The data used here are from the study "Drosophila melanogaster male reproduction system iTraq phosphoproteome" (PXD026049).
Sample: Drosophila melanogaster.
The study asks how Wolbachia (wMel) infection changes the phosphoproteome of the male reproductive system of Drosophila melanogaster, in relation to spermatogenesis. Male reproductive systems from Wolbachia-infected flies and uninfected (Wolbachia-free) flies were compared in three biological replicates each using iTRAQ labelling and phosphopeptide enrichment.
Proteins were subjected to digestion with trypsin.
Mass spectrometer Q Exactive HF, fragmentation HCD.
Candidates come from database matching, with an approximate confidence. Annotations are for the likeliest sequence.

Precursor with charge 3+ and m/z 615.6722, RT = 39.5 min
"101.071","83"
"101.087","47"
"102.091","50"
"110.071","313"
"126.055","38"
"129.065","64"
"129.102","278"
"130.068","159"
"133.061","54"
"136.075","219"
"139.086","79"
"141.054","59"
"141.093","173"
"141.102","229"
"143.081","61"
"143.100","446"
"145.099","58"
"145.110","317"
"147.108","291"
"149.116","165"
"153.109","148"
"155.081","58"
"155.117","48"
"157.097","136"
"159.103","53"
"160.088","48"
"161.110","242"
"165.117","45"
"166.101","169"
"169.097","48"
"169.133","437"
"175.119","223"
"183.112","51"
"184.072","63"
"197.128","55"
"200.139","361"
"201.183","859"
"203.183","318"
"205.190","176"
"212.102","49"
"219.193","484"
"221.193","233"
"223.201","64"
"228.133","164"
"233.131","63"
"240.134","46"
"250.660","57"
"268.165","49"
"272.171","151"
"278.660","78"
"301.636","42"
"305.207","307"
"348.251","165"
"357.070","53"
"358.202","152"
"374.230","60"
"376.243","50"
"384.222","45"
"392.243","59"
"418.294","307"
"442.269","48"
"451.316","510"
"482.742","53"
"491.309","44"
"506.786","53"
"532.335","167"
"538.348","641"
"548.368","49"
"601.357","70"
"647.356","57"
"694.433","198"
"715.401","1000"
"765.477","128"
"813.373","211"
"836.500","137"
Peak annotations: y1 451.316 | y2 538.348 | y4 694.433 | y5 765.477 | y6 836.500 | b1 418.294 | b2 532.335 | b4 813.373 | y5-H2O 2+ 374.230 | b3-H3PO4 601.357 | b4-H3PO4 715.401 | internal AGV 228.133 | internal PVA 268.165
Sequence: [iTRAQ8plex]-LNS[Phospho]NPVAAGVSK[iTRAQ8plex], probability 99%
Theoretical neutral mass: 1844.0018 Da
Mass error: -3.8 ppm
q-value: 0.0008
Observed mass: 1843.995 Da